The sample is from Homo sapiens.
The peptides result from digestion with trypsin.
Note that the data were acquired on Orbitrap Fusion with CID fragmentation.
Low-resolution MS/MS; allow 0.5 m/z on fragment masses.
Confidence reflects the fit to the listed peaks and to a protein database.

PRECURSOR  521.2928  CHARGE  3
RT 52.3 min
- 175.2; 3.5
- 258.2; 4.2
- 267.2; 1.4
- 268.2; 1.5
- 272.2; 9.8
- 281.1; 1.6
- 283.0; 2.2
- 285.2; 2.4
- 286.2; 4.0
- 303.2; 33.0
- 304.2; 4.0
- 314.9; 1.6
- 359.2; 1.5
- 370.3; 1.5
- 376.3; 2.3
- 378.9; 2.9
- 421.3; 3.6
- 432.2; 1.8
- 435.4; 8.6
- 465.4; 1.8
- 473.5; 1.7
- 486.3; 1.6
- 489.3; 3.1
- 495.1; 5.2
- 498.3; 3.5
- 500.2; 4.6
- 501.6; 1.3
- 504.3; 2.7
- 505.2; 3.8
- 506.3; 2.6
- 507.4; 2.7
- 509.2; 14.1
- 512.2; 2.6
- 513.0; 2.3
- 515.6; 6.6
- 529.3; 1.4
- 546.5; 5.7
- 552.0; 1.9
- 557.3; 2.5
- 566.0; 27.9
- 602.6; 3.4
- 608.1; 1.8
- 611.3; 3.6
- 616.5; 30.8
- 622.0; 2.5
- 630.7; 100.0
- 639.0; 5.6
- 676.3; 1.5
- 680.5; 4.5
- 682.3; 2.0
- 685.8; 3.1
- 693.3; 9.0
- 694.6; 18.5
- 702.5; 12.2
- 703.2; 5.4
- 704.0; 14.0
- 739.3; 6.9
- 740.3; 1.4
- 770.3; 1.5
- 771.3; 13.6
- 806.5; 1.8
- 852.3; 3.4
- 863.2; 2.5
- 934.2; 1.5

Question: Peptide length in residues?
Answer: It contains 11 residues.

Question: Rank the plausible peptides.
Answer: (+229.16)-ERLAGLFNEQR 0.99

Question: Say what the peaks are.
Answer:
y1: 175.2
y2: 303.2
b5(2+): 378.9
b6(2+): 435.4
b7(2+): 509.2
y4: 546.5
b8(2+): 566.0
y10(2+): 602.6
b9(2+): 630.7
y5: 693.3
b10(2+): 694.6

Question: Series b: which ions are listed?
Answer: b5, b6, b7, b8, b9 and b10.